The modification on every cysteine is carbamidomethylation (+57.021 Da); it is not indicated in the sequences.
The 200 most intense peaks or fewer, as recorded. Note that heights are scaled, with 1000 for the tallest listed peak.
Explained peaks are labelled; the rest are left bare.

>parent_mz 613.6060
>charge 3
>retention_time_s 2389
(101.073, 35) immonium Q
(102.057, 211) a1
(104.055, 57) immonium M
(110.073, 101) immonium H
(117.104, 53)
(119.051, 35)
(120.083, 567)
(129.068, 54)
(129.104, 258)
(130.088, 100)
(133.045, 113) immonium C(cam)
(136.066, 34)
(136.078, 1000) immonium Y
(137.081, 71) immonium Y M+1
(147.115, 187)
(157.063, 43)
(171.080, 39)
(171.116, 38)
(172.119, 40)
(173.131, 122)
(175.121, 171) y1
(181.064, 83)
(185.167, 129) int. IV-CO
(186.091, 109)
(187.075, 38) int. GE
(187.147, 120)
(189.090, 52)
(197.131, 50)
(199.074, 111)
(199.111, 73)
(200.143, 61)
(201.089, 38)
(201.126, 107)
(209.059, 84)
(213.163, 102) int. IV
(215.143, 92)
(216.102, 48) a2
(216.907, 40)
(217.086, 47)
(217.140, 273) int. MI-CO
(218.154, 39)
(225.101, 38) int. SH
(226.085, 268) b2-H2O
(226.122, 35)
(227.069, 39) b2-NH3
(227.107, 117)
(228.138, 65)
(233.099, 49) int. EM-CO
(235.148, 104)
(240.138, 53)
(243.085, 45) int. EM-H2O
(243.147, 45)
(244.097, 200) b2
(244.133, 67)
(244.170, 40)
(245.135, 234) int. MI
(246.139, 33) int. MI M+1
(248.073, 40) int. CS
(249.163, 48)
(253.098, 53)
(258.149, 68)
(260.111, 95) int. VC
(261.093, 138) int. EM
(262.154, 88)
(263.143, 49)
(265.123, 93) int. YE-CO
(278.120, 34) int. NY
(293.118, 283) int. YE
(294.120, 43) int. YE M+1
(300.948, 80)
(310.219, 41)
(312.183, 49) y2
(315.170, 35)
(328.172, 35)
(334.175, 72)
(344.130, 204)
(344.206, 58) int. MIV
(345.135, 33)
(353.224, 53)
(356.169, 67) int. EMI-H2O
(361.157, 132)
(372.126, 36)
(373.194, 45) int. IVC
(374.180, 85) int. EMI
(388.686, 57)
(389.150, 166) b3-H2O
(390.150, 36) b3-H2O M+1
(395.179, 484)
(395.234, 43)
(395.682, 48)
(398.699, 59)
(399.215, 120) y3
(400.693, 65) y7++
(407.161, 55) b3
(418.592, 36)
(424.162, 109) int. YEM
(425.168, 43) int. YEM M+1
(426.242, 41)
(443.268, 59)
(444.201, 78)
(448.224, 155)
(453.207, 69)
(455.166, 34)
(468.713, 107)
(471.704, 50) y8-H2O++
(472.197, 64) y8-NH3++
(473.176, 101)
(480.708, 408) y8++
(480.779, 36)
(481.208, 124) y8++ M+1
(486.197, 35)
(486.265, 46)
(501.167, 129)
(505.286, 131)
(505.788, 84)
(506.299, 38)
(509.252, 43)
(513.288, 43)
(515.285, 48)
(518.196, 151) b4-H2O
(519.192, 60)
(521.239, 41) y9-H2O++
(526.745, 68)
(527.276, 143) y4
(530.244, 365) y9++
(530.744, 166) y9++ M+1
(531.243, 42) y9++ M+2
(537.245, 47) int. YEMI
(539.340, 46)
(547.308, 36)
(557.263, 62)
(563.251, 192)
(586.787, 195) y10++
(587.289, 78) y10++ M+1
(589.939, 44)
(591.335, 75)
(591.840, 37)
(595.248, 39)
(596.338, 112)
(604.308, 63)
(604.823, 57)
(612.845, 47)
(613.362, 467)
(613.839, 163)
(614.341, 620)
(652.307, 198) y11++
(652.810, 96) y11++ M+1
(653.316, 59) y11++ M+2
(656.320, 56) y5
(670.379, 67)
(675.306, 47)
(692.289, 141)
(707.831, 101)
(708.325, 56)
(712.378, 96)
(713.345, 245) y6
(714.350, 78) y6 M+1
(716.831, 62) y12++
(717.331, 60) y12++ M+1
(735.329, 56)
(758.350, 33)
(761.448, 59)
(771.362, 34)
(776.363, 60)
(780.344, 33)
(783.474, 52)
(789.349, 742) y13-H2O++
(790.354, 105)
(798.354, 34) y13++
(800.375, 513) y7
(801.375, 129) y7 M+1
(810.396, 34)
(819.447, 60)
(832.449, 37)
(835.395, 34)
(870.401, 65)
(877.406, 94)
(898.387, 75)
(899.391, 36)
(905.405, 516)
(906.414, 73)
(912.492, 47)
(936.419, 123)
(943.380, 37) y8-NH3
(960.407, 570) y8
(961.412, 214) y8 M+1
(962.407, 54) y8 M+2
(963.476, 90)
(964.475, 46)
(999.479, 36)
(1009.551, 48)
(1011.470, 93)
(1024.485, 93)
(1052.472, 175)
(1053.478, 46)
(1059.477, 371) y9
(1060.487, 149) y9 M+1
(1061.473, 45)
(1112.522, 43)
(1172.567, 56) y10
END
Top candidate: ENYEMIVCSGEQSHR - firm
Formula: C74H115N23O28S2
Precursor error: +12.9 ppm
Share of listed intensity explained: 48%
Bonds covered: 13 of 14
Precursor neutral mass: 1837.796 Da
Residues the ladder does not order: E1-N2
Likely also present: RPGGFCTEFPEDGESR (3+), giving 262.154: y2; 448.224: y4; 563.251: y5; 692.289: y6; 776.363: b7; 905.405: b8; 936.419: y8; 1052.472: b9

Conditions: Recorded for this sample: material: bacterial cells; medium: meat simulation medium; time: exponential growth phase. Protein cleavage by trypsin. Setup: Q Exactive HF-X, HCD.